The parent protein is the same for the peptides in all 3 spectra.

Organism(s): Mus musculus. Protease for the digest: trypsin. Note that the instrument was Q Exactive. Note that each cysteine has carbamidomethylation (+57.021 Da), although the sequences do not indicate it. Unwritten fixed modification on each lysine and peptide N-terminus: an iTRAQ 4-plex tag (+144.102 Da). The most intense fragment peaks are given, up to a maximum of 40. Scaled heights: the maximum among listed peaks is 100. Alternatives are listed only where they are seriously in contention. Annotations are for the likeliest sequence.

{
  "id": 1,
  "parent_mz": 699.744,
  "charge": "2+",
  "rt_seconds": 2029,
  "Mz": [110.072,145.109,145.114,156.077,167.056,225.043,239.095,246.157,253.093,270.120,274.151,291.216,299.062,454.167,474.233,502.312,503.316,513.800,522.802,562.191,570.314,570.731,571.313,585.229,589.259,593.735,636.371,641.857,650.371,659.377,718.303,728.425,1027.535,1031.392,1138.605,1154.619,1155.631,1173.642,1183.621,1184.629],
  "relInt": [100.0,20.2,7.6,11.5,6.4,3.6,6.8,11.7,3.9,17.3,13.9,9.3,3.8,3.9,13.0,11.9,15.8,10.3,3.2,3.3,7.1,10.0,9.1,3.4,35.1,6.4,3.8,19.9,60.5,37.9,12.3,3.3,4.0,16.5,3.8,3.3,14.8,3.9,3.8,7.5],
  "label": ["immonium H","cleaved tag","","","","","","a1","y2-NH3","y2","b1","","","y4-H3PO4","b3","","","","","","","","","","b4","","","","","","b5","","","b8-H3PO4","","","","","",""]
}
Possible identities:
- EAEDEES[+79.9663]DHN, 99%

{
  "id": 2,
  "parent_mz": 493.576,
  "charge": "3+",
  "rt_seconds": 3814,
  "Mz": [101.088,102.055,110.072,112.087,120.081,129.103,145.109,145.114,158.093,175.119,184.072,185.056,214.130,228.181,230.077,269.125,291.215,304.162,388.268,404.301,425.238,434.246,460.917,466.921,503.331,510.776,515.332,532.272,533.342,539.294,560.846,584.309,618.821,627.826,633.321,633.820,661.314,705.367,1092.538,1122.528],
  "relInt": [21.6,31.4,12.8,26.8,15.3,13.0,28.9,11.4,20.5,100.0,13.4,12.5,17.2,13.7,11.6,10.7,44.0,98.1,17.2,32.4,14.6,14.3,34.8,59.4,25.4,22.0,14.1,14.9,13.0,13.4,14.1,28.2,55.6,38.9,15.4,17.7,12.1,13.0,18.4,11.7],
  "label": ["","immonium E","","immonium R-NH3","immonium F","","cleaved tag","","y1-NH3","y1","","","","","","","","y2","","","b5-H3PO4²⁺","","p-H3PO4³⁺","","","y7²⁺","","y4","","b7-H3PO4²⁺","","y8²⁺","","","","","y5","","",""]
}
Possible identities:
- S[+79.9663]FSKEVEER, 99%

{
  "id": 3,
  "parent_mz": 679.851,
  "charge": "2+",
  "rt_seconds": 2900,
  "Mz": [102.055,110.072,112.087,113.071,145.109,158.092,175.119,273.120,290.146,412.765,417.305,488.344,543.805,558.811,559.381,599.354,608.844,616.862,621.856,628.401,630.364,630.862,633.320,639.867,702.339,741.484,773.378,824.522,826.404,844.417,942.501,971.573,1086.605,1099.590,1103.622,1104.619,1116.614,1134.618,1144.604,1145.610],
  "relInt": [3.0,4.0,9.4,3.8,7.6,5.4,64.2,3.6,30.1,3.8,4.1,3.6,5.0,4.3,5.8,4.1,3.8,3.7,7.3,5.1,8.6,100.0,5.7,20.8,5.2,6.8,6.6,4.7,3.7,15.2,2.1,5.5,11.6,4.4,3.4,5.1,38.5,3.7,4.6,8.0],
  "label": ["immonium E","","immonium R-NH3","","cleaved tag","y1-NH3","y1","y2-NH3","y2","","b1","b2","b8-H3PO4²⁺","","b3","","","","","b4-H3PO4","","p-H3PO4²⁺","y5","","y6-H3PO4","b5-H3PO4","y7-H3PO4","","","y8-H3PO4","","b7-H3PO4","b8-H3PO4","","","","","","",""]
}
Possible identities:
- KAAS[+79.9663]LTEDR, 99%

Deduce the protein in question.
Eukaryotic translation initiation factor 4 gamma 1 (Eif4g1, Q6NZJ6).